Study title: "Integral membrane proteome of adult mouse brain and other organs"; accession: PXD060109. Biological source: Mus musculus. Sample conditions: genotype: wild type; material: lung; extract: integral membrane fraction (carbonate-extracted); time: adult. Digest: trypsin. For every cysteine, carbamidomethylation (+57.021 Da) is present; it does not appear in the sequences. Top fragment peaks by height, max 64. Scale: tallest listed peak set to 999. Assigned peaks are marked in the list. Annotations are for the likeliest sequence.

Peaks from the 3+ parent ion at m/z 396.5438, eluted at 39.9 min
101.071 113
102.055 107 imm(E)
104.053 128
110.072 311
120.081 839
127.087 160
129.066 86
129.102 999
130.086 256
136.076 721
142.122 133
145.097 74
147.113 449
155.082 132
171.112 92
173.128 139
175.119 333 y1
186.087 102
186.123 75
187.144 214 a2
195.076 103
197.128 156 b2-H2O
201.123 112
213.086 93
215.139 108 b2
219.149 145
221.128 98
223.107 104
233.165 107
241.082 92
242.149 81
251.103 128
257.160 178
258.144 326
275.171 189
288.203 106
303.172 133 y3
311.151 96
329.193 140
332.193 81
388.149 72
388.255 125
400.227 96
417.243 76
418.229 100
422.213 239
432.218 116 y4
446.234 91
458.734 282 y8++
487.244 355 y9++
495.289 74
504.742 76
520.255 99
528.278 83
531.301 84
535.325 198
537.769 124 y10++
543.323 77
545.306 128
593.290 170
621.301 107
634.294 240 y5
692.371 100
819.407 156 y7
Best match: LTGPGKW(+15.99)EGAR - fairly confident, 90%
Elemental formula: C52H82N16O16
Protein match: Flavin-containing monooxygenase 1 (Fmo1, P50285)
Organism: Mus musculus
Precursor neutral mass: 1186.610 Da